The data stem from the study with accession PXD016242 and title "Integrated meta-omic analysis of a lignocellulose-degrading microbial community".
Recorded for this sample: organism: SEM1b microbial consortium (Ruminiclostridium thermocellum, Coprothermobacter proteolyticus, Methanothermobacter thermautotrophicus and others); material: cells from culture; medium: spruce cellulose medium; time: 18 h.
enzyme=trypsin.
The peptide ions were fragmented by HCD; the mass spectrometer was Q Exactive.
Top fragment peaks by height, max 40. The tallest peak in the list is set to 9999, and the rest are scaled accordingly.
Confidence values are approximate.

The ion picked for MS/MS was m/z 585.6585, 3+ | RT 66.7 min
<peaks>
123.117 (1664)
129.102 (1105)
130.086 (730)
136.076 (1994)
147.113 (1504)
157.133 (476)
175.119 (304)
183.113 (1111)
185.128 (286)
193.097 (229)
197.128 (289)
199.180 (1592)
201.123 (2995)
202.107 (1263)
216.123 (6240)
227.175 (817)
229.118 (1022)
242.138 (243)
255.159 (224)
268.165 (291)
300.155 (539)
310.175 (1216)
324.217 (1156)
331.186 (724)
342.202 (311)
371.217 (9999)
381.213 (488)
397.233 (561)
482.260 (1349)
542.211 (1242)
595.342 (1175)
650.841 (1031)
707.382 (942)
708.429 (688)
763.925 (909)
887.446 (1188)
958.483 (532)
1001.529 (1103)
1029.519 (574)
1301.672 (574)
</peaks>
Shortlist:
1) EVLIDAIEAALITAYK plus a sodium ion in place of a proton (+21.982 Da), site not determined, probability 0.90
Protein: Transcription termination/antitermination protein NusA (nusA, L7VMW8); Protein positions: 21-36; Species: Thermoclostridium stercorarium
Explained peaks:
129.102: y1-H2O
130.086: y1-NH3
136.076: imm Y
147.113: y1
201.123: a2
229.118: b2
300.155: int(IDA)
310.175: y2
342.202: b3
381.213: y3
482.260: y4
595.342: y5
650.841: y12²⁺
707.382: y13²⁺
708.429: y6
763.925: y14²⁺
887.446: b8-H2O
958.483: b9-H2O
1001.529: y9
1029.519: b10-H2O